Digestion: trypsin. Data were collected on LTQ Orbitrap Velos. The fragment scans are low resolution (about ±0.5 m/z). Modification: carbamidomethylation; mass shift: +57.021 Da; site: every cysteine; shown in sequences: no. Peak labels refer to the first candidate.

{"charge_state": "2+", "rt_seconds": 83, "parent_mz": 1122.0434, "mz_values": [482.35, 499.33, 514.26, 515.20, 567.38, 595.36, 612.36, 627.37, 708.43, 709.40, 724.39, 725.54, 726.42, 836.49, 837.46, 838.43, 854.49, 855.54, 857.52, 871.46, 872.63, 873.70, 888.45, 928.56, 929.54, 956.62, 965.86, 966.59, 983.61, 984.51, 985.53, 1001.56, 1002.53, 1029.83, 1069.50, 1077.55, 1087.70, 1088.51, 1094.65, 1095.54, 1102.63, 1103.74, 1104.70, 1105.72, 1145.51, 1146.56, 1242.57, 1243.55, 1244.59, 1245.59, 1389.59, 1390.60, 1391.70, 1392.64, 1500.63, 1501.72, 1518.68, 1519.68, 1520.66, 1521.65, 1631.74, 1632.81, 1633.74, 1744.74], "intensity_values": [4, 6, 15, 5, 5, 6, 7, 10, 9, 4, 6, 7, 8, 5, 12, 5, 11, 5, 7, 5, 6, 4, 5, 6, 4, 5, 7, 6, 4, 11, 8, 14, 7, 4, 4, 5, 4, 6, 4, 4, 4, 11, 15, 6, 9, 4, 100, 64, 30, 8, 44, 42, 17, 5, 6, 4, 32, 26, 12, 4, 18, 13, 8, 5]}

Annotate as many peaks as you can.
482.35 b5-NH3; 499.33 b5; 514.26 y4; 515.20 y4 isotope; 595.36 b6-NH3; 612.36 b6; 627.37 y5; 708.43 b7-NH3 or y6-H2O; 725.54 b7; 726.42 y6; 836.49 b8-H2O; 837.46 b8-NH3; 838.43 b8-NH3 isotope; 854.49 b8; 855.54 b8 isotope; 857.52 y7; 928.56 y8; 929.54 y8 isotope; 983.61 b9-H2O; 984.51 b9-NH3; 985.53 b9-NH3 isotope; 1001.56 b9; 1002.53 b9 isotope; 1088.51 y9; 1145.51 y10; 1146.56 y10 isotope; 1242.57 y11; 1243.55 y11 isotope; 1389.59 y12; 1390.60 y12 isotope; 1518.68 y13; 1519.68 y13 isotope; 1631.74 y14; 1632.81 y14 isotope

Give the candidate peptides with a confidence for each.
1. ALENALLEFPGCAMVISHDR	0.99

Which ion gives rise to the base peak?
The peak at m/z 1242.57 belongs to y11, i.e. the last 11 residues (PGCAMVISHDR), charge 1+.

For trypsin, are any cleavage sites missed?
Zero missed sites.

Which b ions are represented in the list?
b5, b6, b7, b8 and b9.